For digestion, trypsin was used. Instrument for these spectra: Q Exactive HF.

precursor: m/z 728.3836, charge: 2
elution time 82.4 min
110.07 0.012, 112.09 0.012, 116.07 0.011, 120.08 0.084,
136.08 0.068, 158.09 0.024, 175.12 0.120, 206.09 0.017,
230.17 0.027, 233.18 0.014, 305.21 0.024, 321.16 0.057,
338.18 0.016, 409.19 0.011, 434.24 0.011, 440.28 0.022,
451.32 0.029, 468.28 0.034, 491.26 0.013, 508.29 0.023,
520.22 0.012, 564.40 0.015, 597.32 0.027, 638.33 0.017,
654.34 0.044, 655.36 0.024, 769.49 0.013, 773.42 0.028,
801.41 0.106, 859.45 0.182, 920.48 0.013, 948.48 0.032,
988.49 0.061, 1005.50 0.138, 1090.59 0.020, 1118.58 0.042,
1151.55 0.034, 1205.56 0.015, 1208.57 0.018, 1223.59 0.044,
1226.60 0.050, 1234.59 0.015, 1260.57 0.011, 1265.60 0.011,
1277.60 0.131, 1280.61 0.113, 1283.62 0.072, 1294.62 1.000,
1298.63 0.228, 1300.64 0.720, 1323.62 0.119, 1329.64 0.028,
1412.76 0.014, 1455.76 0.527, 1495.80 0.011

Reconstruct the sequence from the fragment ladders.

The neutral mass is 1454.753 Da for the 2+ precursor at m/z 728.3836.

y ions read from the C-terminal end; the starting point is water plus a proton (19.018):
y1 175.12: +156.10 = R
y2 338.18: +163.06 = Y
y4 508.29: +170.11 = possibly A + V, or G + L/I (order not shown)
y5 655.36: +147.07 = F
y7 859.45: +204.09 = possibly F + G (order not shown)
y8 988.49: +129.04 = E
MH+ minus the last y ion: 467.27 = Y with the terminal +304.21

Take a proton (1.007) as the start and read the b series from the N-terminus:
b1 468.28: +467.27 = Y with the terminal +304.21
b2 597.32: +129.04 = E
b3 654.34: +57.02 = G
b4 801.41: +147.07 = F
b5 948.48: +147.07 = F
b6 1005.50: +57.02 = G
b7 1118.58: +113.08 = L/I
From: last b ion; to: whole peptide (MH+ - H2O); difference: 319.17 = possibly R + Y (order not shown)

This spectrum was matched to [+304.2071]-YEGFFGLYR, which has a computed mass of 1454.752 Da. These steps cannot tell L from I.

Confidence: 99%
Assigned peaks: 112.09: immonium R-NH3, 120.08: immonium F, 136.08: immonium Y, 158.09: y1-NH3, 175.12: y1, 305.21: intact tag, 321.16: y2-NH3, 338.18: y2, 409.19: internal-GFFG, 434.24: y3-NH3, 440.28: a1, 468.28: b1, 491.26: y4-NH3, 508.29: y4, 597.32: b2, 638.33: y5-NH3, 654.34: b3, 655.36: y5, 773.42: a4, 801.41: b4, 859.45: y7, 920.48: a5, 948.48: b5, 988.49: y8, 1005.50: b6, 1090.59: a7, 1118.58: b7, 1455.76: precursor